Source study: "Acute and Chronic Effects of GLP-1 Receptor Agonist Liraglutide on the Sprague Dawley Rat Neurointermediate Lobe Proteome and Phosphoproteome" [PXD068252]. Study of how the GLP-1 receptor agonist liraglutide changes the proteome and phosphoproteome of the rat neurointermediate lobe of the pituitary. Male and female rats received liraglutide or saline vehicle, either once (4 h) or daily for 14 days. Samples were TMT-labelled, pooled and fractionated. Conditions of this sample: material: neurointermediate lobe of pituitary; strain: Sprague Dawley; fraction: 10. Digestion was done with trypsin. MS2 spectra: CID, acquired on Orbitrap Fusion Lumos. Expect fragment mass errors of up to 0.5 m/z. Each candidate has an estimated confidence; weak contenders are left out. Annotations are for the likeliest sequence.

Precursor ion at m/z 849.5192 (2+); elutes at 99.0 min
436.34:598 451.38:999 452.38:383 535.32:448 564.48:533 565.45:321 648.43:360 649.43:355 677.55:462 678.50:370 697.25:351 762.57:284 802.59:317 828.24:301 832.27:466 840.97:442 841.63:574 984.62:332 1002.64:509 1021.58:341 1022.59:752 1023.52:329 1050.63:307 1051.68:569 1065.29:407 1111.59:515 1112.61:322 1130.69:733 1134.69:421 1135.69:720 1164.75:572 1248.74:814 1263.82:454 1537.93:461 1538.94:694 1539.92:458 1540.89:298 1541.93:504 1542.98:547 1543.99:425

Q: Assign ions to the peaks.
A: 451.38 -> y1 +K[TMTpro], 564.48 -> y2 +L, 677.55 -> y3 +L, 1050.63 -> y6 +NC[Carbamidomethyl]V, 436.34 -> b1 +[TMTpro]-M, 535.32 -> b2 +V, 648.43 -> b3 +I, 762.57 -> b4 +N, 1021.58 -> b6 +C[Carbamidomethyl]V, 1134.69 -> b7 +L, 452.38 -> y1 isotope

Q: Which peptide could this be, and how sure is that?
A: [TMTpro]-MVINC[Carbamidomethyl]VLLK[TMTpro] - very high

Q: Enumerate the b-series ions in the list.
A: b1, b2, b3, b4, b6 and b7.

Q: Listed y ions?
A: y1, y2, y3 and y6.

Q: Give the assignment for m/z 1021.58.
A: m/z 1021.58 is assigned as b6, that is, the first 6 residues (MVINCV), charge 1+.

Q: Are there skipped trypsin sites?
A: No missed sites.